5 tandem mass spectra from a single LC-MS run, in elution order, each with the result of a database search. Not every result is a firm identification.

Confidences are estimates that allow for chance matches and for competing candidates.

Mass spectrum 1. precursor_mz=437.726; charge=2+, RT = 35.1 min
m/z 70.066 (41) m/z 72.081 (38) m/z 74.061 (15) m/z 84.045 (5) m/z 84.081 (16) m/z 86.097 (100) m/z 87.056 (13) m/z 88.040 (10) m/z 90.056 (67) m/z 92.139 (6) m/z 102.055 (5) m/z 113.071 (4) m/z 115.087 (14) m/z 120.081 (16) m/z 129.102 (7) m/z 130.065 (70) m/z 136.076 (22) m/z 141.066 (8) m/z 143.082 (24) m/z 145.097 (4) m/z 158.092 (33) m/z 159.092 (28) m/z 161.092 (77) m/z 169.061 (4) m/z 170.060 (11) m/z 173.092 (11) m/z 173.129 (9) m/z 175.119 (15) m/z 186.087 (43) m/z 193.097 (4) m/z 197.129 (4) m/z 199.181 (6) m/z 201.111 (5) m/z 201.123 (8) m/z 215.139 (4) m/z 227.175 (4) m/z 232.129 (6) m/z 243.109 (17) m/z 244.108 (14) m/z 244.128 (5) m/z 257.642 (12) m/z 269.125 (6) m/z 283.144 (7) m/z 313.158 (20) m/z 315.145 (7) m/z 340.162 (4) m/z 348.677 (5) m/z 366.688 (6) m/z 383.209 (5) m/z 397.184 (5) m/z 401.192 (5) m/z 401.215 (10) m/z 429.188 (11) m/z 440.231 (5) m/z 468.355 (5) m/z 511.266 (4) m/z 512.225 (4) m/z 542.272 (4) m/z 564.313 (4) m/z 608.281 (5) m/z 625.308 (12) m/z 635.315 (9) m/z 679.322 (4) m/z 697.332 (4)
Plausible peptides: {"NAGWLTAAA": 0.99}
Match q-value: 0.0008 | Order taken from the database: N1-A2
Labelled peaks:
m/z 70.066 (41) [unknown] m/z 72.081 (38) [unknown] m/z 74.061 (15) [immonium T] m/z 84.045 (5) [unknown] m/z 84.081 (16) [unknown] m/z 86.097 (100) [immonium L/I] m/z 87.056 (13) [a1] m/z 88.040 (10) [unknown] m/z 90.056 (67) [y1] m/z 92.139 (6) [unknown] m/z 102.055 (5) [unknown] m/z 113.071 (4) [unknown] m/z 115.087 (14) [unknown] m/z 120.081 (16) [unknown] m/z 129.102 (7) [unknown] m/z 130.065 (70) [unknown] m/z 136.076 (22) [unknown] m/z 141.066 (8) [unknown] m/z 143.082 (24) [y2-H2O] m/z 145.097 (4) [internal TA-CO] m/z 158.092 (33) [a2] m/z 159.092 (28) [immonium W] m/z 161.092 (77) [y2] m/z 169.061 (4) [b2-NH3] m/z 170.060 (11) [unknown] m/z 173.092 (11) [internal TA] m/z 173.129 (9) [unknown] m/z 175.119 (15) [unknown] m/z 186.087 (43) [b2] m/z 193.097 (4) [unknown] m/z 197.129 (4) [internal LT-H2O] m/z 199.181 (6) [unknown] m/z 201.111 (5) [unknown] m/z 201.123 (8) [unknown] m/z 215.139 (4) [internal LT] m/z 227.175 (4) [unknown] m/z 232.129 (6) [y3] m/z 243.109 (17) [b3] m/z 244.108 (14) [internal GW] m/z 244.128 (5) [internal TAA] m/z 257.642 (12) [unknown] m/z 269.125 (6) [unknown] m/z 283.144 (7) [unknown] m/z 313.158 (20) [unknown] m/z 315.145 (7) [internal AGW] m/z 340.162 (4) [unknown] m/z 348.677 (5) [unknown] m/z 366.688 (6) [unknown] m/z 383.209 (5) [internal WLT-H2O] m/z 397.184 (5) [unknown] m/z 401.192 (5) [a4] m/z 401.215 (10) [internal WLT] m/z 429.188 (11) [b4] m/z 440.231 (5) [unknown] m/z 468.355 (5) [unknown] m/z 511.266 (4) [unknown] m/z 512.225 (4) [unknown] m/z 542.272 (4) [b5] m/z 564.313 (4) [unknown] m/z 608.281 (5) [unknown] m/z 625.308 (12) [b6-H2O] m/z 635.315 (9) [unknown] m/z 679.322 (4) [unknown] m/z 697.332 (4) [b7-NH3]

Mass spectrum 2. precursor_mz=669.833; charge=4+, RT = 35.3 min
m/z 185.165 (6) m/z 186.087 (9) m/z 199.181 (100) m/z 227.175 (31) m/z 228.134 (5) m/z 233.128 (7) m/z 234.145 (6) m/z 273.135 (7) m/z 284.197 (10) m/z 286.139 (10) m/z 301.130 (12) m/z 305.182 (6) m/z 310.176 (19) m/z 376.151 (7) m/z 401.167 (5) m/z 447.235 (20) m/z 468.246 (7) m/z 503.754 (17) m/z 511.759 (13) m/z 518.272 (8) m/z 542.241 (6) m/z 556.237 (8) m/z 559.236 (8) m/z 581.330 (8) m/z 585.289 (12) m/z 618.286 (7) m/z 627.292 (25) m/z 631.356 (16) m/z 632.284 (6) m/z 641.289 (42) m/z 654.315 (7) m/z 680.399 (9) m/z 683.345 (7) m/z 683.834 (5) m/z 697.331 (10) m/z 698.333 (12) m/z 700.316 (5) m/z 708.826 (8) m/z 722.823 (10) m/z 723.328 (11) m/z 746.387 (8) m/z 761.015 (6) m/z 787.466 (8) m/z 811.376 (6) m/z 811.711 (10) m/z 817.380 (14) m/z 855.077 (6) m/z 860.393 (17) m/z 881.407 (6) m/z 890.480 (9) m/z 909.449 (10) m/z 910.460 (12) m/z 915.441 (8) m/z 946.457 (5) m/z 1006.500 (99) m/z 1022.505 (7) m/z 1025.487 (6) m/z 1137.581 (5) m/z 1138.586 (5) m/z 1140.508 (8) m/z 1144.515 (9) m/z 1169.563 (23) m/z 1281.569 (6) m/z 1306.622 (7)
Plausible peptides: {"ILGLDDSALKN(deam)NN(deam)HYPYDLAHYK": 0.35, "ILGLDDSALKN(deam)N(deam)NHYPYDLAHYK": 0.30, "ILGLDDSALKNN(deam)N(deam)HYPYDLAHYK": 0.30}
Localization is not certain.
Labelled peaks, assuming the first:
m/z 185.165 (6) [unknown] m/z 186.087 (9) [unknown] m/z 199.181 (100) [a2] m/z 227.175 (31) [b2] m/z 228.134 (5) [unknown] m/z 233.128 (7) [unknown] m/z 234.145 (6) [unknown] m/z 273.135 (7) [internal HY-CO] m/z 284.197 (10) [b3] m/z 286.139 (10) [internal GLD] m/z 301.130 (12) [internal HY] m/z 305.182 (6) [unknown] m/z 310.176 (19) [y2] m/z 376.151 (7) [internal PYD] m/z 401.167 (5) [internal GLDD] m/z 447.235 (20) [y3] m/z 468.246 (7) [unknown] m/z 503.754 (17) [y8 2+] m/z 511.759 (13) [unknown] m/z 518.272 (8) [y4] m/z 542.241 (6) [unknown] m/z 556.237 (8) [unknown] m/z 559.236 (8) [unknown] m/z 581.330 (8) [unknown] m/z 585.289 (12) [y9 2+] m/z 618.286 (7) [unknown] m/z 627.292 (25) [unknown] m/z 631.356 (16) [y5] m/z 632.284 (6) [unknown] m/z 641.289 (42) [unknown] m/z 654.315 (7) [unknown] m/z 680.399 (9) [unknown] m/z 683.345 (7) [unknown] m/z 683.834 (5) [unknown] m/z 697.331 (10) [internal PYDLAH] m/z 698.333 (12) [unknown] m/z 700.316 (5) [unknown] m/z 708.826 (8) [unknown] m/z 722.823 (10) [unknown] m/z 723.328 (11) [unknown] m/z 746.387 (8) [y6] m/z 761.015 (6) [unknown] m/z 787.466 (8) [unknown] m/z 811.376 (6) [unknown] m/z 811.711 (10) [unknown] m/z 817.380 (14) [y21 3+] m/z 855.077 (6) [y22 3+] m/z 860.393 (17) [unknown] m/z 881.407 (6) [unknown] m/z 890.480 (9) [unknown] m/z 909.449 (10) [y7] m/z 910.460 (12) [unknown] m/z 915.441 (8) [unknown] m/z 946.457 (5) [y15 2+] m/z 1006.500 (99) [y8] m/z 1022.505 (7) [unknown] m/z 1025.487 (6) [y17 2+] m/z 1137.581 (5) [unknown] m/z 1138.586 (5) [unknown] m/z 1140.508 (8) [y19 2+] m/z 1144.515 (9) [unknown] m/z 1169.563 (23) [y9] m/z 1281.569 (6) [unknown] m/z 1306.622 (7) [y10]

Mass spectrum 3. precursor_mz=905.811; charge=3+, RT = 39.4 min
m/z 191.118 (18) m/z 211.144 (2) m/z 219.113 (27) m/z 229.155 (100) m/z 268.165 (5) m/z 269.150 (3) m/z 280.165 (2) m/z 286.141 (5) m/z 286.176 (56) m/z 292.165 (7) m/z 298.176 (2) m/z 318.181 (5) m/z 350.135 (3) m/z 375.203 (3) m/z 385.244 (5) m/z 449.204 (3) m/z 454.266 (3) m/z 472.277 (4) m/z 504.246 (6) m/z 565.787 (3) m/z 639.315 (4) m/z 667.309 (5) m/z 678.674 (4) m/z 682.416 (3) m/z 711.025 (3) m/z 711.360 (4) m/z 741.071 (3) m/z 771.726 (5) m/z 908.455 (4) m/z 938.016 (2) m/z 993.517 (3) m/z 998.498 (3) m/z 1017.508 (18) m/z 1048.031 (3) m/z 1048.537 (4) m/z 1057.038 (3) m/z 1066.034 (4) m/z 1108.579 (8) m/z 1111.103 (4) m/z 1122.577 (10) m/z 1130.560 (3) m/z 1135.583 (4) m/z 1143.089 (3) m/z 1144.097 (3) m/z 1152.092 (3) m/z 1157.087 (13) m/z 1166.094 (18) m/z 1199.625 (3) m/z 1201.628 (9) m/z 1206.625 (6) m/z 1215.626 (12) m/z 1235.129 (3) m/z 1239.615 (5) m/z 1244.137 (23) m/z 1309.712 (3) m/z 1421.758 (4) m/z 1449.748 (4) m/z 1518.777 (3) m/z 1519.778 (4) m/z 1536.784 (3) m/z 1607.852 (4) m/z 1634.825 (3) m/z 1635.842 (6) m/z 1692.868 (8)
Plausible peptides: {"AFVGEYKPTHYLLDRENPISVGPL": 0.99}
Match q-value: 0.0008 | Order taken from the database: A1-F2, K7-H10, Y11-L12, L13-D14, R15-N17, P23-L24
Labelled peaks:
m/z 191.118 (18) [a2] m/z 211.144 (2) [y2-H2O] m/z 219.113 (27) [b2] m/z 229.155 (100) [y2] m/z 268.165 (5) [y3-H2O] m/z 269.150 (3) [unknown] m/z 280.165 (2) [internal PIS-H2O] m/z 286.141 (5) [internal VGE] m/z 286.176 (56) [y3] m/z 292.165 (7) [internal YK] m/z 298.176 (2) [internal PIS] m/z 318.181 (5) [b3] m/z 350.135 (3) [internal GEY] m/z 375.203 (3) [b4] m/z 385.244 (5) [y4] m/z 449.204 (3) [internal VGEY] m/z 454.266 (3) [y5-H2O] m/z 472.277 (4) [y5] m/z 504.246 (6) [b5] m/z 565.787 (3) [b10 2+] m/z 639.315 (4) [a6] m/z 667.309 (5) [b6] m/z 678.674 (4) [unknown] m/z 682.416 (3) [y7] m/z 711.025 (3) [unknown] m/z 711.360 (4) [unknown] m/z 741.071 (3) [unknown] m/z 771.726 (5) [unknown] m/z 908.455 (4) [unknown] m/z 938.016 (2) [unknown] m/z 993.517 (3) [unknown] m/z 998.498 (3) [unknown] m/z 1017.508 (18) [b17 2+] m/z 1048.031 (3) [unknown] m/z 1048.537 (4) [unknown] m/z 1057.038 (3) [b18-H2O 2+] m/z 1066.034 (4) [b18 2+] m/z 1108.579 (8) [unknown] m/z 1111.103 (4) [unknown] m/z 1122.577 (10) [b19 2+] m/z 1130.560 (3) [b10] m/z 1135.583 (4) [unknown] m/z 1143.089 (3) [unknown] m/z 1144.097 (3) [unknown] m/z 1152.092 (3) [unknown] m/z 1157.087 (13) [b20-H2O 2+] m/z 1166.094 (18) [b20 2+] m/z 1199.625 (3) [y21 2+] m/z 1201.628 (9) [unknown] m/z 1206.625 (6) [b21-H2O 2+] m/z 1215.626 (12) [b21 2+] m/z 1235.129 (3) [b22-H2O 2+] m/z 1239.615 (5) [unknown] m/z 1244.137 (23) [b22 2+] m/z 1309.712 (3) [y12] m/z 1421.758 (4) [unknown] m/z 1449.748 (4) [unknown] m/z 1518.777 (3) [unknown] m/z 1519.778 (4) [unknown] m/z 1536.784 (3) [unknown] m/z 1607.852 (4) [unknown] m/z 1634.825 (3) [b14] m/z 1635.842 (6) [b14 isotope] m/z 1692.868 (8) [unknown]

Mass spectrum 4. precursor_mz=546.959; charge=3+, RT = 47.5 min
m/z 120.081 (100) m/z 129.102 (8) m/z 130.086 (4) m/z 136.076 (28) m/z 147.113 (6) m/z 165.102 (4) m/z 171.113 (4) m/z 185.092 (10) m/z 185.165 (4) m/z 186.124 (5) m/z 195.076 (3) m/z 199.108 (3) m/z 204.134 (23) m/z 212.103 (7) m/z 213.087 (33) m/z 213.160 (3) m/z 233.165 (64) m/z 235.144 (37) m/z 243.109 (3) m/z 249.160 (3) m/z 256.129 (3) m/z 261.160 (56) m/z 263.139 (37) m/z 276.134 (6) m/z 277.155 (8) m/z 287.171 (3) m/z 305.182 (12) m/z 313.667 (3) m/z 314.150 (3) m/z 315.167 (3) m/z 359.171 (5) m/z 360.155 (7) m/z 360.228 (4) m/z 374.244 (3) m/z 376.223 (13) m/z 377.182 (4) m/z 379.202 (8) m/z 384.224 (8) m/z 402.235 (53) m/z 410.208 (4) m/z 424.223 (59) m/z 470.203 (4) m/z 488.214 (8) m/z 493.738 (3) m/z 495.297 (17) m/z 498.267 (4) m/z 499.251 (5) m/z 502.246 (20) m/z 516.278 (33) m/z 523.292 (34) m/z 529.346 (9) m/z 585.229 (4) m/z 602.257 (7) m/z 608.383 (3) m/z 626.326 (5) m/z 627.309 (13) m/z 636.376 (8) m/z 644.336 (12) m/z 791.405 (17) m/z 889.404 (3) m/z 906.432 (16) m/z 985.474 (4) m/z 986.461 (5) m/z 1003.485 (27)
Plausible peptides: unassigned

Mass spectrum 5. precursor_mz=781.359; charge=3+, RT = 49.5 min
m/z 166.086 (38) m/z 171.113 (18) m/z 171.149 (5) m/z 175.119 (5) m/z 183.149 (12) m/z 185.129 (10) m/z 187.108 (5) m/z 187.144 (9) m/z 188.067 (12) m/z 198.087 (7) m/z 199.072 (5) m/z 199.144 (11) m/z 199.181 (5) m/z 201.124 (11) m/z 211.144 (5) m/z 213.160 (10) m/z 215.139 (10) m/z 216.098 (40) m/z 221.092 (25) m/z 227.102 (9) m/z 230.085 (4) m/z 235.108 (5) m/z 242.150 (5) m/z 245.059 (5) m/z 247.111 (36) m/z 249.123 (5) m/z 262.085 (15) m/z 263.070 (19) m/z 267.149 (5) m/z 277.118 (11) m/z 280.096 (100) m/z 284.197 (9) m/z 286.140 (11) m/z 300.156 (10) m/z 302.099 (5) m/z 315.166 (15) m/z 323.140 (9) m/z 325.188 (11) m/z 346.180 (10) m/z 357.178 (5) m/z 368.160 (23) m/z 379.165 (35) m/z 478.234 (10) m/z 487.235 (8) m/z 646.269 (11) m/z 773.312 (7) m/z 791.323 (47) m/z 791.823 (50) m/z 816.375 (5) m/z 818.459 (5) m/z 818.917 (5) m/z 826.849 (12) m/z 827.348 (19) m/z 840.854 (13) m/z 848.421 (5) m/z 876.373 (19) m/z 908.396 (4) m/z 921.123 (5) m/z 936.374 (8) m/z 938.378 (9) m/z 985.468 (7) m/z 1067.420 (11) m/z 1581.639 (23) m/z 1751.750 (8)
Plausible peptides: {"YGFFEEYKTDDADVAIVVM(ox)N": 0.99}
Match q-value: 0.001 | Order taken from the database: Y1-G2, F4-E6, K8-D13, M19-N20
Labelled peaks:
m/z 166.086 (38) [unknown] m/z 171.113 (18) [unknown] m/z 171.149 (5) [unknown] m/z 175.119 (5) [unknown] m/z 183.149 (12) [unknown] m/z 185.129 (10) [unknown] m/z 187.108 (5) [unknown] m/z 187.144 (9) [unknown] m/z 188.067 (12) [unknown] m/z 198.087 (7) [unknown] m/z 199.072 (5) [unknown] m/z 199.144 (11) [unknown] m/z 199.181 (5) [unknown] m/z 201.124 (11) [unknown] m/z 211.144 (5) [unknown] m/z 213.160 (10) [unknown] m/z 215.139 (10) [unknown] m/z 216.098 (40) [y2-CH4SO] m/z 221.092 (25) [b2] m/z 227.102 (9) [unknown] m/z 230.085 (4) [unknown] m/z 235.108 (5) [unknown] m/z 242.150 (5) [unknown] m/z 245.059 (5) [unknown] m/z 247.111 (36) [unknown] m/z 249.123 (5) [unknown] m/z 262.085 (15) [y2-H2O] m/z 263.070 (19) [y2-NH3] m/z 267.149 (5) [unknown] m/z 277.118 (11) [unknown] m/z 280.096 (100) [y2] m/z 284.197 (9) [internal VAI] m/z 286.140 (11) [internal ADV] m/z 300.156 (10) [unknown] m/z 302.099 (5) [internal DDA] m/z 315.166 (15) [y3-CH4SO] m/z 323.140 (9) [unknown] m/z 325.188 (11) [unknown] m/z 346.180 (10) [internal VVM(ox)] m/z 357.178 (5) [internal ADVA] m/z 368.160 (23) [b3] m/z 379.165 (35) [y3] m/z 478.234 (10) [y4] m/z 487.235 (8) [unknown] m/z 646.269 (11) [unknown] m/z 773.312 (7) [b6] m/z 791.323 (47) [b13 2+] m/z 791.823 (50) [b13 2+ isotope] m/z 816.375 (5) [unknown] m/z 818.459 (5) [unknown] m/z 818.917 (5) [unknown] m/z 826.849 (12) [unknown] m/z 827.348 (19) [unknown] m/z 840.854 (13) [b14 2+] m/z 848.421 (5) [unknown] m/z 876.373 (19) [b15 2+] m/z 908.396 (4) [unknown] m/z 921.123 (5) [unknown] m/z 936.374 (8) [b7] m/z 938.378 (9) [unknown] m/z 985.468 (7) [unknown] m/z 1067.420 (11) [unknown] m/z 1581.639 (23) [b13] m/z 1751.750 (8) [b15]

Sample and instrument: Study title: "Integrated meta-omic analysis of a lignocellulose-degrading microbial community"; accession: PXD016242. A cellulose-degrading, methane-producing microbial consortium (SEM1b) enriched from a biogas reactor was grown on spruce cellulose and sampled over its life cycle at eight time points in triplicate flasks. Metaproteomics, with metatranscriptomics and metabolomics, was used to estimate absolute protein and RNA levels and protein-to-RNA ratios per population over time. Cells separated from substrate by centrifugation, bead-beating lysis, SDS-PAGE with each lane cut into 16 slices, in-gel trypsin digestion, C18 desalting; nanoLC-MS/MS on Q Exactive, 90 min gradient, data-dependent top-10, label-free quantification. The sample: organism: SEM1b microbial consortium (Ruminiclostridium thermocellum, Coprothermobacter proteolyticus, Methanothermobacter thermautotrophicus and others); material: cells from culture; medium: spruce cellulose medium; time: 38 h. Protease for the digest: trypsin. Instrument = Q Exactive; fragmentation = HCD.